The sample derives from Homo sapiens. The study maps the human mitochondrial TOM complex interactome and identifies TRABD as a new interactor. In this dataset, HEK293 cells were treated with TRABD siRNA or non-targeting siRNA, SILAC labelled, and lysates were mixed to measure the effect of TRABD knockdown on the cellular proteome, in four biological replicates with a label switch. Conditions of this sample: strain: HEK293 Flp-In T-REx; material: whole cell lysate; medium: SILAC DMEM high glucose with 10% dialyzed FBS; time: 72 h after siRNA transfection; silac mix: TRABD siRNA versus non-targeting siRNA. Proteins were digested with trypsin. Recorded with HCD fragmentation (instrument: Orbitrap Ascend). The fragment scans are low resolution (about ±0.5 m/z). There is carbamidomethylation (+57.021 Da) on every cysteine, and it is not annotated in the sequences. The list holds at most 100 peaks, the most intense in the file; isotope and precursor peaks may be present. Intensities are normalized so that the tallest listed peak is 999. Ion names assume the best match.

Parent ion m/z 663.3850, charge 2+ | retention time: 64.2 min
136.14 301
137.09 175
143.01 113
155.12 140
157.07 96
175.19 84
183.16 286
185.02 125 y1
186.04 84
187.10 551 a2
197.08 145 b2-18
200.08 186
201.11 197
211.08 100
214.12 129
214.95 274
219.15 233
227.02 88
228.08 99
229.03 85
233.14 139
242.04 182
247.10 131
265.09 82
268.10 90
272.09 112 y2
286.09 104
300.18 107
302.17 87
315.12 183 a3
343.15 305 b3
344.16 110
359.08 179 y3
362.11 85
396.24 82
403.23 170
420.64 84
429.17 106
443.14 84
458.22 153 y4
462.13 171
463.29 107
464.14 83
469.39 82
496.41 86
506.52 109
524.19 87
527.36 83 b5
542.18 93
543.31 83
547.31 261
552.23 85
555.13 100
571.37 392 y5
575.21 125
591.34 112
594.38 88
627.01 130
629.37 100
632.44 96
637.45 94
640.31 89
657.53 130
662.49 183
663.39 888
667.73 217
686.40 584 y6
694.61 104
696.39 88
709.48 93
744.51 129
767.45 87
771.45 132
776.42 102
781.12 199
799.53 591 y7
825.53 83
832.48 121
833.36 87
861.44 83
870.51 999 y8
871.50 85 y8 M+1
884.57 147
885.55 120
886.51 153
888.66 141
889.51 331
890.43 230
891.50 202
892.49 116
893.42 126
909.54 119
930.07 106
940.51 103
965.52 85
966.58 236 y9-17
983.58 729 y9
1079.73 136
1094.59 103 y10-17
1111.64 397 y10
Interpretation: TLQLALDLVSSR(+10.01)
Reliability: 0.99
Modified residues: a heavy SILAC label on R12
Monoisotopic mass: 1324.7590 Da
Precursor mass error: -2.7 ppm
Bond coverage: 10 of 11
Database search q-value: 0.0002
Protein: Coatomer subunit beta (COPB1, P53618)
Protein positions: 340-351
Organism: Homo sapiens
Observed mass: 1324.755 Da
Order not shown by the fragments: T1-L2